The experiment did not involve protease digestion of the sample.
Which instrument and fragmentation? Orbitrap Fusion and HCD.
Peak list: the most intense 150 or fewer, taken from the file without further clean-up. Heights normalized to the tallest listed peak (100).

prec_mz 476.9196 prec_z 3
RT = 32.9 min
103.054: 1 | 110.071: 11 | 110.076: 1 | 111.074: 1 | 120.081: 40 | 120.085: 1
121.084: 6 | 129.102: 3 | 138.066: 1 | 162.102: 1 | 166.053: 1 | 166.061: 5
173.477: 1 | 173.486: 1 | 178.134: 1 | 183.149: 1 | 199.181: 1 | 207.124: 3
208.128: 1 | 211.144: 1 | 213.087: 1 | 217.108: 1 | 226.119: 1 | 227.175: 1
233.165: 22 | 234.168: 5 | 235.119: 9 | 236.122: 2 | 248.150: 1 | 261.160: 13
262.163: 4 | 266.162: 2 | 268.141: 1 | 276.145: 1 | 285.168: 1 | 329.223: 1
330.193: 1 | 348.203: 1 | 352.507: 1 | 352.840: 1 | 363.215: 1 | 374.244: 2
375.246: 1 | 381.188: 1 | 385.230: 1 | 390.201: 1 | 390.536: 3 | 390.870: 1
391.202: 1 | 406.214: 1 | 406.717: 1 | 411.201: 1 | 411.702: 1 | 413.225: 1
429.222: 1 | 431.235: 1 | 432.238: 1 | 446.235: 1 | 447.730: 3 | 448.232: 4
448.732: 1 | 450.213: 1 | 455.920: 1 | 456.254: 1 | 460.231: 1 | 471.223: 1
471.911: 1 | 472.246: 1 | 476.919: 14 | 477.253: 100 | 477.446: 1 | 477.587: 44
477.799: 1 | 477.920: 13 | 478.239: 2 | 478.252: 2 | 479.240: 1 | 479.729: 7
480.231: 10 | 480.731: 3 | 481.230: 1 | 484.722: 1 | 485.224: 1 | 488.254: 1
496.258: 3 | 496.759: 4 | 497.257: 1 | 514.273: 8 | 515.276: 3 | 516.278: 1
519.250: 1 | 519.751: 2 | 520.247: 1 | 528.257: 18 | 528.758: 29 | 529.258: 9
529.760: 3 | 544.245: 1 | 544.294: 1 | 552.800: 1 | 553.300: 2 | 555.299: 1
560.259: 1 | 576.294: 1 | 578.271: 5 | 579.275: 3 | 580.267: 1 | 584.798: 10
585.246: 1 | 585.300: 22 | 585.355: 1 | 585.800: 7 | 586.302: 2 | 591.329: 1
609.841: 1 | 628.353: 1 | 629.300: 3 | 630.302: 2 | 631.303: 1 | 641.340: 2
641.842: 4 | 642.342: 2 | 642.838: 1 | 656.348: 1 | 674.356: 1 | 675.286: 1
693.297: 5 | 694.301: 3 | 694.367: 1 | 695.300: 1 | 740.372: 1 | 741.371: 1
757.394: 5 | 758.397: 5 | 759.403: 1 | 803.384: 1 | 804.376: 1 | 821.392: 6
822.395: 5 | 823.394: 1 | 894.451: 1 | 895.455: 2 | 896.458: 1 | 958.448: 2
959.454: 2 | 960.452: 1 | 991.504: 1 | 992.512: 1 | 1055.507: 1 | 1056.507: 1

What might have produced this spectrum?
FLLPHKDQRQM(ox)
Estimated confidence: almost certain

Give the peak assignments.
- 166.05: y1
- 450.21: y3
- 578.27: y4
- 693.30: y5
- 821.39: y6
- 411.20: y6++
- 958.45: y7
- 479.73: y7++
- 1055.51: y8
- 528.26: y8++
- 352.51: y8+++
- 584.80: y9++
- 390.20: y9+++
- 641.34: y10++
- 261.16: b2
- 374.24: b3
- 514.27: y4-CH4SO
- 560.26: y4-H2O
- 629.30: y5-CH4SO
- 675.29: y5-H2O
- 757.39: y6-CH4SO
- 803.38: y6-H2O
- 894.45: y7-CH4SO
- 447.73: y7-CH4SO++
- 991.50: y8-CH4SO
- 496.26: y8-CH4SO++
- 519.25: y8-H2O++
- 552.80: y9-CH4SO++
- 233.17: a2
- 476.92: prec+++
- 183.15: internal LP-CO
- 199.18: internal LL-CO
- 207.12: internal PH-CO
- 211.14: internal LP
- 227.18: internal LL
- 235.12: internal PH
- 266.16: internal HK
- 285.17: internal QR
- 348.20: internal LPH
- 363.22: internal PHK
- 381.19: internal HKD
- 413.23: internal QRQ
- 478.24: internal PHKD
- 110.07: immonium H
- 120.08: immonium F
- 111.07: immonium H isotope
- 121.08: immonium F isotope
- 208.13: internal PH-CO isotope
- 234.17: a2 isotope
- 236.12: internal PH isotope
- 262.16: b2 isotope
- 375.25: b3 isotope
- 411.70: y6++ isotope
- 479.24: internal PHKD isotope
- 515.28: y4-CH4SO isotope
- 516.28: y4-CH4SO 2nd isotope
- 519.75: y8-H2O++ isotope
- 520.25: y8-H2O++ 2nd isotope
- 579.28: y4 isotope
- 630.30: y5-CH4SO isotope
- 631.30: y5-CH4SO 2nd isotope
- 694.30: y5 isotope
- 695.30: y5 2nd isotope
- 758.40: y6-CH4SO isotope
- 759.40: y6-CH4SO 2nd isotope
- 822.40: y6 isotope
- 823.39: y6 2nd isotope
- 959.45: y7 isotope
- 960.45: y7 2nd isotope